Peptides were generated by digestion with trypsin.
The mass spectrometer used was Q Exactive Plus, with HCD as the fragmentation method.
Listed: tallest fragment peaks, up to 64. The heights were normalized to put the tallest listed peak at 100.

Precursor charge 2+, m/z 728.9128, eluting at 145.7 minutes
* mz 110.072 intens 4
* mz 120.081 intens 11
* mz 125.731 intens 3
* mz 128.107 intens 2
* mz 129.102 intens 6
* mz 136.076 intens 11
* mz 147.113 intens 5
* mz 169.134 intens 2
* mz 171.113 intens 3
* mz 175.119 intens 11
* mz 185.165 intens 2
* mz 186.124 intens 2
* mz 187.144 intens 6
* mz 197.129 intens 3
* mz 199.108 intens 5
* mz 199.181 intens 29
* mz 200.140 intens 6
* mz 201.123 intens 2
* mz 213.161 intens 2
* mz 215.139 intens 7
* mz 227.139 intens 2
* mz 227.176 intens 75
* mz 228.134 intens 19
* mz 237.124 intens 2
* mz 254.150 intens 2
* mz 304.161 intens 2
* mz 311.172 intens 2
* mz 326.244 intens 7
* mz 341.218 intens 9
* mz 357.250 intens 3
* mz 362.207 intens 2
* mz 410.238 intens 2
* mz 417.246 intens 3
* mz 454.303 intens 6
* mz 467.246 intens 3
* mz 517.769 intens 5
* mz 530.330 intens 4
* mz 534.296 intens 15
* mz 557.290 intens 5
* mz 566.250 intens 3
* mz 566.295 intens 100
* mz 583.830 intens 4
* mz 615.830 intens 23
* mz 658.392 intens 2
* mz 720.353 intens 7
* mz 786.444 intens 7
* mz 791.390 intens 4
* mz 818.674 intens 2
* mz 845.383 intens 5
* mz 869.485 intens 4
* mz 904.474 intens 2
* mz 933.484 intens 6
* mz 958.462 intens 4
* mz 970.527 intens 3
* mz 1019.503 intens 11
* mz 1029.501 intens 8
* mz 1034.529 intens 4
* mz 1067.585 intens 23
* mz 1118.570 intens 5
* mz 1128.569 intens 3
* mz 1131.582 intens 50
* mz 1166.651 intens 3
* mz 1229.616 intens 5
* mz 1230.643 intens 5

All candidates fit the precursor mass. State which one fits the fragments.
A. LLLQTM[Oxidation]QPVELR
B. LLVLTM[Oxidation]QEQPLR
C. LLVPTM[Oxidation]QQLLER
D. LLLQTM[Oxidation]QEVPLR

Choice C (LLVPTM[Oxidation]QQLLER). Matched b and y ions by option: 5 for A, 7 for B, 16 for C and 4 for D.

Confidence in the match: 99%
Fragment ions: 169.134: int VP-CO, 171.113: int PT-CO, 175.119: y1, 185.165: int LV-CO, 197.129: int VP, 199.108: int PT, 199.181: a2, 213.161: int LV, 227.176: b2, 304.161: y2, 326.244: b3, 417.246: y3, 467.246: y7++, 517.769: y8++, 530.330: y4, 534.296: y9-CH4SO++, 557.290: y9-H2O++, 566.295: y9++, 583.830: y10-CH4SO++, 615.830: y10++, 658.392: y5, 786.444: y6, 869.485: y7-CH4SO, 933.484: y7, 970.527: y8-CH4SO, 1034.529: y8, 1067.585: y9-CH4SO, 1131.582: y9, 1166.651: y10-CH4SO, 1230.643: y10
Apparently also in the isolation window: LNLVDLAGSENVSK [z=2] - 147.113: y1, 228.134: b2, 341.218: b3, 720.353: y7, 791.390: y8, 904.474: y9, 1019.503: y10, 1118.570: y11